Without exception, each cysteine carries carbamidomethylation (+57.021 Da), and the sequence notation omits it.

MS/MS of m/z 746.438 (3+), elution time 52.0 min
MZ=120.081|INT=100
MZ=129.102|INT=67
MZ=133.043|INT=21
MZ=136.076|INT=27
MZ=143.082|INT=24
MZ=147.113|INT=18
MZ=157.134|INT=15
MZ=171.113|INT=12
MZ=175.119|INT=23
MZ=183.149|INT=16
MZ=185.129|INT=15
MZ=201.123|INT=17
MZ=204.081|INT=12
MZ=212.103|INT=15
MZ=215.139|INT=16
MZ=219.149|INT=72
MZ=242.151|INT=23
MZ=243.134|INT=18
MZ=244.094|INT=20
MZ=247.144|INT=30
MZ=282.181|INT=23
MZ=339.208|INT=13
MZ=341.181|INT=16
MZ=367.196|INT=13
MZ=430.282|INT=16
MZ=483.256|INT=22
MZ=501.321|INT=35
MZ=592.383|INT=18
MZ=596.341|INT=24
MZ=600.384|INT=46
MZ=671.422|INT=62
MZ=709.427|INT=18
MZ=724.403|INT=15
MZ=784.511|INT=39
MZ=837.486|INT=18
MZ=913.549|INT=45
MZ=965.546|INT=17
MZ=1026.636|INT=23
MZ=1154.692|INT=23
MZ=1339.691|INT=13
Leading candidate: VFPDKAALLQGALELAVAIAAR
Probability correct: 90%
Monoisotopic mass: 2236.2943 Da
Intensity explained: 66%
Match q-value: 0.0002
Organism: Gallus gallus
Measured neutral mass: 2236.292 Da
Marked peaks: 175.12 [y1+] | 430.28 [y4+] | 501.32 [y5+] | 600.38 [y6+] | 671.42 [y7+] | 784.51 [y8+] | 913.55 [y9+] | 1026.64 [y10+] | 1154.69 [y12+] | 247.14 [b2+] | 219.15 [a2+] | 143.08 [int. AA] | 157.13 [int. AL-CO] | 171.11 [int. AV] | 185.13 [int. AL] | 215.14 [int. LE-CO] | 242.15 [int. LQ] | 243.13 [int. LE] | 341.18 [int. PDK] | 483.26 [int. PDKAA] | 596.34 [int. PDKAAL] | 120.08 [F immonium]

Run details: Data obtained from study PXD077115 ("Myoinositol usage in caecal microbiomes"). Sampled organism(s): Gallus gallus. Experimental condition: material: enrichment culture cell pellet from caecal digesta; treatment: 13C-labelled myo-inositol, 1 mM; dose: 1 mM; time: 8 hour incubation; medium: anaerobic minimal medium, 39 °C. Proteolytic enzyme: trypsin. Instrument and fragmentation method: Q Exactive HF, HCD.